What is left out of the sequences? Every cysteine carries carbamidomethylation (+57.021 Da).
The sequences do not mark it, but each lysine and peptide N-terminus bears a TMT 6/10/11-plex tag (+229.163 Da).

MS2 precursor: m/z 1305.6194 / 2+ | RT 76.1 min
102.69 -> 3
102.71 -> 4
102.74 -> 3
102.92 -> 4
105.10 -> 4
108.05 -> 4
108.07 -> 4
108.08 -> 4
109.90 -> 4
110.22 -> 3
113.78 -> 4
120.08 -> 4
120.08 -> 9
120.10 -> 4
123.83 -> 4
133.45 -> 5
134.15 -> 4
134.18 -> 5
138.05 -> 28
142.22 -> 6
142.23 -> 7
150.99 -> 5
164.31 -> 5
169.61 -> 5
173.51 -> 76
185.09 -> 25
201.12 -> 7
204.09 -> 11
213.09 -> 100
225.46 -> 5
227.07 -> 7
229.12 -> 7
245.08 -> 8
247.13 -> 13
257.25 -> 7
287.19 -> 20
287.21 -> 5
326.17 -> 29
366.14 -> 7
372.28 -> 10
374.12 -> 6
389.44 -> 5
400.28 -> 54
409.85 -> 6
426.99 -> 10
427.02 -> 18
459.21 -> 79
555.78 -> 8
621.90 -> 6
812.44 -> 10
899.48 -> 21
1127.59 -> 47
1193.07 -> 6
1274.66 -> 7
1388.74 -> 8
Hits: {"GLPSNNSLDFLDEEYEVPDLD": "good, 90%"}
Modified residues: only the fixed ones | Calculated mass: 2609.2224 Da | Protein: cGMP-dependent 3',5'-cyclic phosphodiesterase (PDE2A, O00408) | Residues: 906-926 | Neutral mass: 2609.224 Da
Peaks accounted for:
immonium F 120.08
y2-H2O+ 229.12
y2+ 247.13
b1+ 287.19
int. EVP 326.17
a2+ 372.28
int. DEE 374.12
b2+ 400.28
y4+ 459.21
b6+ 812.44
b7+ 899.48
b9+ 1127.59
b10+ 1274.66

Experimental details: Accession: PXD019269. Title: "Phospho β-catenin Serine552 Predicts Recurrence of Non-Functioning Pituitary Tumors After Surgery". Material from Homo sapiens was analysed. The sample: material: pituitary tumour tissue; clinical group: non-functioning pituitary tumour; extract: TiO2 phosphopeptide enrichment; tmt channels: non-invasive/non-recurrent (126), invasive (127, 129), recurrent (130); fraction: bRPLC fraction 12. Protein cleavage by trypsin. The fragmentation method was HCD, and the measurements were made on LTQ Orbitrap.